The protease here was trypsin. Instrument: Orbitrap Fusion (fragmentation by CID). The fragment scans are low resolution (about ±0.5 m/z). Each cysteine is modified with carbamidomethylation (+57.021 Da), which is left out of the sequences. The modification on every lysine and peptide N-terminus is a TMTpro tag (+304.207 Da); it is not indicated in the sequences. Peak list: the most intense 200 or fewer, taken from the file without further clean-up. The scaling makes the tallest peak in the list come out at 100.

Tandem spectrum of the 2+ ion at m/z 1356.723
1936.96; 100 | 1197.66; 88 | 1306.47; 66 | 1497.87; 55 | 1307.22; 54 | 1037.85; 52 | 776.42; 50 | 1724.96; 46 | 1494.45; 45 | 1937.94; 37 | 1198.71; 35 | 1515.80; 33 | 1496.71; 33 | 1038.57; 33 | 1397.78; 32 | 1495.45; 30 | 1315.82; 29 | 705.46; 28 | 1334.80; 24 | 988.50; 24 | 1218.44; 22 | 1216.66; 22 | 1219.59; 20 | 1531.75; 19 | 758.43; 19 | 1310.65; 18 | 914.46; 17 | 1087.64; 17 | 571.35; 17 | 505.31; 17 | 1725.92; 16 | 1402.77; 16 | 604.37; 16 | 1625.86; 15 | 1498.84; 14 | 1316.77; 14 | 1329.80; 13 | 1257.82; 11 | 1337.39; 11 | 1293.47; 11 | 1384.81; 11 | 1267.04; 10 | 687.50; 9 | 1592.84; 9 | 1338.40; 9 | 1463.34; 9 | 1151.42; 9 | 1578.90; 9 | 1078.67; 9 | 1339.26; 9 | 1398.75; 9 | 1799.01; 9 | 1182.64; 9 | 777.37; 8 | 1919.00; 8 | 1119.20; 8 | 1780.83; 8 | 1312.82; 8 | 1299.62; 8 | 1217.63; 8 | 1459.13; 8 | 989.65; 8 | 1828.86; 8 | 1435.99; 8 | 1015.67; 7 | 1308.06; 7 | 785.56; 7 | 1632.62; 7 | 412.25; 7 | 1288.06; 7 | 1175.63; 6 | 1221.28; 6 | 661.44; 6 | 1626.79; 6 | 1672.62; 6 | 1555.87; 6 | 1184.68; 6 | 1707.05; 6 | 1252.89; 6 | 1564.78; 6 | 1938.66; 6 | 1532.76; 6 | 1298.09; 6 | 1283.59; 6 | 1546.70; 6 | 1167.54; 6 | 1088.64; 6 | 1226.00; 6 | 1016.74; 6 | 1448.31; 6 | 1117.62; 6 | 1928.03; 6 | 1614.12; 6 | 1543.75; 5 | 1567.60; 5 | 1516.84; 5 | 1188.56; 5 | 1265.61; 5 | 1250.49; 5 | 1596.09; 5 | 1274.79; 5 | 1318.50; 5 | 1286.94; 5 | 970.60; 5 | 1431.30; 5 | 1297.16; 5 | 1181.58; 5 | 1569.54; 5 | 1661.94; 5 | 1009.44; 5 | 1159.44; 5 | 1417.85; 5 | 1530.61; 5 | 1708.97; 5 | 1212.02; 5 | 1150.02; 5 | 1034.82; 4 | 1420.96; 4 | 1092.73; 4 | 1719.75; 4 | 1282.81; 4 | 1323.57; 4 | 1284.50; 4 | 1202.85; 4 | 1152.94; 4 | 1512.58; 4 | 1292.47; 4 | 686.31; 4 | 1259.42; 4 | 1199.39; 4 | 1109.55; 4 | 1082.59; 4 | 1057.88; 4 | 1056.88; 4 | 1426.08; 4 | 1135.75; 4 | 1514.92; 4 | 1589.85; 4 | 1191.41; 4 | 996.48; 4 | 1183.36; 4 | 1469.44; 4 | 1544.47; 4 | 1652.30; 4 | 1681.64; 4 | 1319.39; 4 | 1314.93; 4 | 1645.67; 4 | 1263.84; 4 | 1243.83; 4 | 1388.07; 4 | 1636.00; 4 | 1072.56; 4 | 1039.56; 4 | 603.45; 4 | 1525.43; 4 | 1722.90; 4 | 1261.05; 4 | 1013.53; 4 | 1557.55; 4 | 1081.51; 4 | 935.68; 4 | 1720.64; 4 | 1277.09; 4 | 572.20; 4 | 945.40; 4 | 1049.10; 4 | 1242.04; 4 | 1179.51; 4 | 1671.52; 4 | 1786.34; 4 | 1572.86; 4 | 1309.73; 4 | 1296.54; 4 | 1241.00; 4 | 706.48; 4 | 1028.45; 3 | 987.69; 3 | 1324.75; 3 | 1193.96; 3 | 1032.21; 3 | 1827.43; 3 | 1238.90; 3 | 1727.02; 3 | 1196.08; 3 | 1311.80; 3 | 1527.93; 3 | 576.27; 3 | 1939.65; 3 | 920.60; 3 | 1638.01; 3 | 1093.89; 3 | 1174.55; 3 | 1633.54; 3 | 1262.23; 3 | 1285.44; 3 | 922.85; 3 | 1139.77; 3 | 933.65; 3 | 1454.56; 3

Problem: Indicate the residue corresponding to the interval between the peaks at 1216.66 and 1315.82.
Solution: Observed 99.16, residue mass 99.07, matched to valine (V).

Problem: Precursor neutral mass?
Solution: 2711.431 Da [(m/z − 1.00728) × 2].

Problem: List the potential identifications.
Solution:
1. AEVTAPDVEVSLPSVEVDVEAPR, very high, 99%

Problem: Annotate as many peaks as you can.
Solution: 571.35 y5, 686.31 y6, 785.56 y7, 914.46 y8, 1013.53 y9, 1197.66 y11, 1310.65 y12, 1397.78 y13, 1496.71 y14, 1625.86 y15, 1724.96 y16, 1936.96 y18, 505.31 b2, 604.37 b3, 705.46 b4, 776.42 b5, 988.50 b7, 1087.64 b8, 1216.66 b9, 1315.82 b10, 1402.77 b11, 1515.80 b12, 1799.01 b15, 1928.03 b16, 996.48 y9-NH3, 1082.59 y10-H2O, 1919.00 y18-H2O, 687.50 b4-H2O, 758.43 b5-H2O, 970.60 b7-H2O, 1384.81 b11-H2O, 1497.87 b12-H2O, 572.20 y5 13C, 706.48 b4 13C, 777.37 b5 13C, 989.65 b7 13C, 1088.64 b8 13C, 1198.71 y11 13C, 1217.63 b9 13C, 1311.80 y12 13C, 1316.77 b10 13C, 1398.75 y13 13C, 1498.84 b12-H2O 13C, 1516.84 b12 13C, 1626.79 y15 13C, 1725.92 y16 13C, 1937.94 y18 13C

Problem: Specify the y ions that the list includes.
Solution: y5, y6, y7, y8, y9, y11, y12, y13, y14, y15, y16 and y18.

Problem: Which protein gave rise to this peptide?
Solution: Protein AHNAK2 (AHNAK2, Q8IVF2), residues 2930 to 2952.

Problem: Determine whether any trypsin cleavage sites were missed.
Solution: Zero missed sites.